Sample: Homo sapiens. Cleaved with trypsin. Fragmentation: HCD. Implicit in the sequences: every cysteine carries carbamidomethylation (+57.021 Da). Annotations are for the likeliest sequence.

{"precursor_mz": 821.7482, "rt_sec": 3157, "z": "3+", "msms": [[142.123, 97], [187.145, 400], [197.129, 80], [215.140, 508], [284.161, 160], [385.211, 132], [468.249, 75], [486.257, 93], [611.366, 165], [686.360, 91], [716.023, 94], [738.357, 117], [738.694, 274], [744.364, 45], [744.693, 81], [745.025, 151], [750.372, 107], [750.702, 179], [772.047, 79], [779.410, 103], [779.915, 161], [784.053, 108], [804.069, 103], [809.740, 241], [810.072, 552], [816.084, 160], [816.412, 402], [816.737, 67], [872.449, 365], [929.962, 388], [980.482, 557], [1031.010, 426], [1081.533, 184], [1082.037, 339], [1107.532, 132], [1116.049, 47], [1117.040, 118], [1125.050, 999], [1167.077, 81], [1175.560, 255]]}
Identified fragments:
187.145 a2
197.129 b2-H2O
215.140 b2
284.161 b3-H2O
385.211 b4-H2O
486.257 b5-H2O
611.366 y5
686.360 y11^2+
750.372 y20^3+
750.702 y20^3+ iso1
779.410 y13^2+
779.915 y13^2+ iso1
784.053 y21^3+
872.449 y15^2+
929.962 y16^2+
980.482 y17^2+
1031.010 y18^2+
1081.533 y19^2+
1082.037 y19^2+ iso1
1116.049 y20-H2O^2+
1125.050 y20^2+
1175.560 y21^2+
Proposed peptide: ITSTTTDGESVTFHLFDHVTVR, probability 90%
Formula: C108H167N29O37
Calculated monoisotopic mass: 2462.2078 Da
Mass error: +6.1 ppm
Organism: Homo sapiens
Precursor neutral mass: 2462.223 Da